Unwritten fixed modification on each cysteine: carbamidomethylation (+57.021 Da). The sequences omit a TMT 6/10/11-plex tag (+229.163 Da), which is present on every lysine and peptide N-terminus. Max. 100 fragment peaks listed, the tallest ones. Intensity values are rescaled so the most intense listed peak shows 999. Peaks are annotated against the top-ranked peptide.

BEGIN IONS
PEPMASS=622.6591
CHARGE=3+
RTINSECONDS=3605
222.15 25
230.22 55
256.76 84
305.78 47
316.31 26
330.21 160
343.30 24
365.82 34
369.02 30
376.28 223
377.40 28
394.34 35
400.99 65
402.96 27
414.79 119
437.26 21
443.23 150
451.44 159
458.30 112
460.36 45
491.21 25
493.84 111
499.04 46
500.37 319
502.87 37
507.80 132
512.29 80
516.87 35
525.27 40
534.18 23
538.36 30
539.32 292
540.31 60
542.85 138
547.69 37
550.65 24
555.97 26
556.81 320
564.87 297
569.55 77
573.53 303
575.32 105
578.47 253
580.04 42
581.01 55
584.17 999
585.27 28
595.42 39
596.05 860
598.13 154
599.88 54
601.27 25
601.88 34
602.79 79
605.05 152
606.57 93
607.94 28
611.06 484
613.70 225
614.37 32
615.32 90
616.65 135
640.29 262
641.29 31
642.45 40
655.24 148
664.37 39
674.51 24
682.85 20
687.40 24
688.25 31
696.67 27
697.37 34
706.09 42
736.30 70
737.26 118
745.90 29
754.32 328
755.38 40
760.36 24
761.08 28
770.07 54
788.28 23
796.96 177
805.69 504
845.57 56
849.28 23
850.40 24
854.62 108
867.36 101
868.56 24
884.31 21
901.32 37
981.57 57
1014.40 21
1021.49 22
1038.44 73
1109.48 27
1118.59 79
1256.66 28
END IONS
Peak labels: y1 +K = 376.28 | y2 +Y = 539.32 | y3 +T = 640.29 | y4 +N = 754.32 | y6 +NL = 981.57 | y7 +G = 1038.44 | y8 +A = 1109.48 | y9 +F = 1256.66 | b5++ = 414.79 | b7++ +GN = 500.37 | b8++ +L = 556.81 | b9++ +N = 613.70 | b10++ +T = 664.37 | b11++ +Y = 745.90 | y5-NH3 = 850.40 | b3-H3PO4 = 512.29 | b3-H3PO4++ = 256.76 | b4-H3PO4++ = 330.21 | b5-H3PO4++ = 365.82 | b6-H3PO4++ = 394.34 | b7-H3PO4++ = 451.44 | b8-H3PO4++ = 507.80 | b9-H3PO4++ = 564.87 | b10-H3PO4++ = 615.32 | b10-H2O++ = 655.24 | b2 or b6++ = 443.23 | y5 or b6-H2O = 867.36 | prec-H2O+++ = 616.65 | y1 iso1 = 377.40 | y2 iso1 = 540.31 | y3 iso1 = 641.29 | y4 iso1 = 755.38
Hits: {"GRS[Phospho]FAGNLNTYK": "near certain"}
Chemical formula: C74[13C]8H131N20[15N]2O25P; Mass error: -2.6 ppm; Intensity explained: 39%; Cleavages seen: 9 of 11; Protein match: ATP-dependent 6-phosphofructokinase, platelet type (PFKP, Q01813); Position in protein: 384-395; Species: Homo sapiens; Neutral mass: 1864.955 Da

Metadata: The specimen is from Homo sapiens. The sample: strain: HEK293T; material: cells; extract: phosphopeptide enrichment (Fe-NTA); fraction: 1. Digestion: trypsin. Mass spectrometer Orbitrap Fusion Lumos, fragmentation CID. Expect fragment mass errors of up to 0.5 m/z.